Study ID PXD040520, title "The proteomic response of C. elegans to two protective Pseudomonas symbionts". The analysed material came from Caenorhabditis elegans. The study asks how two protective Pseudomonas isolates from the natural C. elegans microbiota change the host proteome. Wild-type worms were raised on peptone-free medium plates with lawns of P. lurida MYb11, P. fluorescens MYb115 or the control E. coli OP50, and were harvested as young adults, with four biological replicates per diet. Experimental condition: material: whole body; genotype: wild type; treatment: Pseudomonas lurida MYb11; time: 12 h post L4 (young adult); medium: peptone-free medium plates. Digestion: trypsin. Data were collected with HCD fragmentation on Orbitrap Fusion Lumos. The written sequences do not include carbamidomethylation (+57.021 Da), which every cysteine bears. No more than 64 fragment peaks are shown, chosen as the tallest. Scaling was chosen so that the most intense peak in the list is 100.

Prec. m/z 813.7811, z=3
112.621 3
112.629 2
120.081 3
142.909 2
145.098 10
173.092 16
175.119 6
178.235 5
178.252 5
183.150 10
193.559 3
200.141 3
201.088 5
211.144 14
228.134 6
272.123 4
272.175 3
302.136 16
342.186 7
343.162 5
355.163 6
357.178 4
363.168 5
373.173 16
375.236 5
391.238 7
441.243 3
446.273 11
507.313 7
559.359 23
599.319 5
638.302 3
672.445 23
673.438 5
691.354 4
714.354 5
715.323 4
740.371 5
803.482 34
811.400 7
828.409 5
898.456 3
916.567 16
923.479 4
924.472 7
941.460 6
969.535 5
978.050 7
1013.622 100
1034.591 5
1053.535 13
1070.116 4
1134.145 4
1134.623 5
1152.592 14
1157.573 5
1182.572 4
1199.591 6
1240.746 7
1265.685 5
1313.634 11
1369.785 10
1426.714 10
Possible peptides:
  TAEAINDLNKENLPLMIIASLR, 99%
Monoisotopic mass: 2438.3203 Da
Backbone bonds with an ion: 16 of 21
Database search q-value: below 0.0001
From protein: Acetyl-CoA carboxylase (pod-2, H2L0M0)
Protein positions: 1890-1911
Species: Caenorhabditis elegans
Assignments: 175.119 is y1, 375.236 is y3, 446.273 is y4, 559.359 is y5, 672.445 is y6, 803.482 is y7, 916.567 is y8, 1013.622 is y9, 507.313 is y9^2, 1240.746 is y11, 1369.785 is y12, 173.092 is b2, 302.136 is b3, 373.173 is b4, 715.323 is b7, 828.409 is b8, 1199.591 is b11, 1313.634 is b12, 1426.714 is b13, 355.163 is b4-H2O, 1053.535 is b10-NH3, 1182.572 is b11-NH3, 145.098 is a2, 183.150 is internal LP-CO, 200.141 is internal IN-CO, 201.088 is internal AE, 211.144 is internal LP, 228.134 is internal IN, 272.123 is internal AEA, 342.186 is internal PLM, 343.162 is internal IND, 357.178 is internal ENL